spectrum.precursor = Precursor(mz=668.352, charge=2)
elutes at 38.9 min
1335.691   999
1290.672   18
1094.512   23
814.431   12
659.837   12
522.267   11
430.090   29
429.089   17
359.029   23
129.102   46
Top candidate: KISEENIKNNF (confidence 0.60)
Peak annotations:
| m/z | ion |
|---|---|
| 522.267 | y4 |
| 1094.512 | y9 |
| 814.431 | b7 |
| 659.837 | precursor-NH3++ |
| 1335.691 | precursor |

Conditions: The sample was obtained from Homo sapiens. The peptides were measured without protease digestion. MS instrument: Orbitrap Fusion.